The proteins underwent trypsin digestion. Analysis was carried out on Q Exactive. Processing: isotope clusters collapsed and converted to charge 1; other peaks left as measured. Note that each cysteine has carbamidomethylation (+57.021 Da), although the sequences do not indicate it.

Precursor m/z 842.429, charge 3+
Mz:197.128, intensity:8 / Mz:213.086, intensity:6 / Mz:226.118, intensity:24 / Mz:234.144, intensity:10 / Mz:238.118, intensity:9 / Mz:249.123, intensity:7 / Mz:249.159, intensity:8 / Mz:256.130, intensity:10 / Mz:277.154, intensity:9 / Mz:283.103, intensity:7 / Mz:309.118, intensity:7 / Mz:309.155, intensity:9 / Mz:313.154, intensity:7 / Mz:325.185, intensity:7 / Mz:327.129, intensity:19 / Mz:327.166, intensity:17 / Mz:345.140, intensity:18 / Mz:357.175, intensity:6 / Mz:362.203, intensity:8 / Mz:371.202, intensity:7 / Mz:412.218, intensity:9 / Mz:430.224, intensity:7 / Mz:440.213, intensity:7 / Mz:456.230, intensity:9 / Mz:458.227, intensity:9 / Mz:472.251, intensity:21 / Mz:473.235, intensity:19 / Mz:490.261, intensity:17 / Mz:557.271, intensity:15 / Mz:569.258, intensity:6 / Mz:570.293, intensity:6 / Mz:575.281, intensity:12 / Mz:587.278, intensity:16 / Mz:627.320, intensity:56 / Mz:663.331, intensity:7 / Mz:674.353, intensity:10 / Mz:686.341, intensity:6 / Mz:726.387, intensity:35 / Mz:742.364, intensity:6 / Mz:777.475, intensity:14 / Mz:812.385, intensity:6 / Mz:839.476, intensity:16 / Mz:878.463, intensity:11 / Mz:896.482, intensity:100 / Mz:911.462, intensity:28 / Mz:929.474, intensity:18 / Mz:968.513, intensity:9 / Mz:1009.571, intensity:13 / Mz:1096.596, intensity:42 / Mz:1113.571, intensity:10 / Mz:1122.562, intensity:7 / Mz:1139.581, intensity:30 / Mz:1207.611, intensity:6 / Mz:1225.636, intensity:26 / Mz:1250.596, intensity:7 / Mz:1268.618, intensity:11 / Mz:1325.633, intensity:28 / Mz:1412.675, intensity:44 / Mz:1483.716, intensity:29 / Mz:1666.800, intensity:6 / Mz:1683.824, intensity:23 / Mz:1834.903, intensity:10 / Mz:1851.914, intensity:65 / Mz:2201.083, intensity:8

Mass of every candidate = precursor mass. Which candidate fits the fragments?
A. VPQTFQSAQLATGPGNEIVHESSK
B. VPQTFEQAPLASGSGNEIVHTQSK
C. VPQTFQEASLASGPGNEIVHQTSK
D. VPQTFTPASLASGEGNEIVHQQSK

Chosen: D (VPQTFTPASLASGEGNEIVHQQSK). How many b and y ions match? 7 for A, 5 for B, 4 for C and 22 for D.

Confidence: firm
Peak labels:
  197.13 b2
  226.12 int PQ
  234.14 y2
  238.12 int PAS-H2O
  249.12 int TF
  256.13 int PAS
  309.16 int PQT-H2O
  325.19 b3
  327.17 int PQT
  345.14 int ASGE
  357.18 int NEI
  362.20 y3
  472.25 y4-H2O
  473.24 y4-NH3
  490.26 y4
  570.29 y10++
  575.28 int PQTFT
  627.32 y5
  663.33 y12++
  674.35 b6
  726.39 y6
  742.36 y14++
  839.48 y7
  911.46 b9-H2O
  929.47 b9
  968.51 y8
  1122.56 y10-NH3
  1139.58 y10
  1250.60 y11-H2O
  1268.62 y11
  1325.63 y12
  1412.68 y13
  1483.72 y14
  1666.80 y16-NH3
  1683.82 y16
  1834.90 y18-NH3
  1851.91 y18
  2201.08 y21